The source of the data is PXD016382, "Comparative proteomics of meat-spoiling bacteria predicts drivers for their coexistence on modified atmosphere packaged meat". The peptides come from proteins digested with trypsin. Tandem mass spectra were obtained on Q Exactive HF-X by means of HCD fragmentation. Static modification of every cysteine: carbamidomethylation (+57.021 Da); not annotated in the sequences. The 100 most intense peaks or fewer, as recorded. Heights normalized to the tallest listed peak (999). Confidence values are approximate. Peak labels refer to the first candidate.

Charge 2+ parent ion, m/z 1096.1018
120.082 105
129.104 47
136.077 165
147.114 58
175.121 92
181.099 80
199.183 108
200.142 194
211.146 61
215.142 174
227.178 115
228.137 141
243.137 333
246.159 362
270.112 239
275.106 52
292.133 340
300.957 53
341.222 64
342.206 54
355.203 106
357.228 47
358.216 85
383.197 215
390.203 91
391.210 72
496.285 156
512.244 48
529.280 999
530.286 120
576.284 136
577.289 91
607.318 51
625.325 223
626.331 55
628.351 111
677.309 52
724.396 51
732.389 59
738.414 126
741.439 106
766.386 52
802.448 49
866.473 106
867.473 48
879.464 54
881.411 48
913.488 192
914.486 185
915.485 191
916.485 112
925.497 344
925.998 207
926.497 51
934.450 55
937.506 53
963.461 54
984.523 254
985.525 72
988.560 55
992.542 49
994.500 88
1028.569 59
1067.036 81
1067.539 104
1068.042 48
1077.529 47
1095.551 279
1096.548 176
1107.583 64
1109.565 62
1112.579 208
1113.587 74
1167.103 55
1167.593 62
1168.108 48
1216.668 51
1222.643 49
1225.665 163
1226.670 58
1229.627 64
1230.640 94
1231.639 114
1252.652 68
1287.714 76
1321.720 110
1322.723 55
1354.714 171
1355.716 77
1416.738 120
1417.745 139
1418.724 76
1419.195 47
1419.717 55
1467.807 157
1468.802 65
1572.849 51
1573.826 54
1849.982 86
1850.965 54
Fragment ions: 175.121 y1+ +R, 246.159 y2+ +A, 529.280 y5+ +PAD, 628.351 y6+ +V, 741.439 y7+ +L, 913.488 y9+ +GD, 984.523 y10+ +A, 1112.579 y11+ +Q, 1225.665 y12+ +L, 1354.714 y13+ +E, 1467.807 y14+ +I, 1849.982 y18+, 925.497 y18++, 243.137 b2+ +EL, 342.206 b3+ +V, 496.285 b5+ +PG, 724.396 b7+ +DI, 512.244 y5-NH3+, 215.142 a2+, 199.183 internal II-CO, 227.178 internal II, 270.112 internal PGD, 383.197 internal PGDI, 625.325 internal PGDIIE, 530.286 y5+ iso1, 626.331 internal PGDIIE iso1, 914.486 y9+ iso1, 915.485 y9+ iso2, 916.485 y9+ iso3, 925.998 y18++ iso1, 926.497 y18++ iso2, 985.525 y10+ iso1, 1113.587 y11+ iso1, 1226.670 y12+ iso1, 1355.716 y13+ iso1, 1468.802 y14+ iso1
Top candidate: ELVPGDIIELQAGDLVPADAR
Est. probability: 99%
Modified residues: none; Formula: C96H159N25O33; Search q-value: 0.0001; Protein's organism: Carnobacterium maltaromaticum; Precursor neutral mass: 2190.189 Da; Order taken from the database: E1-L2, P4-G5, D6-I7, G13-D14, P17-D19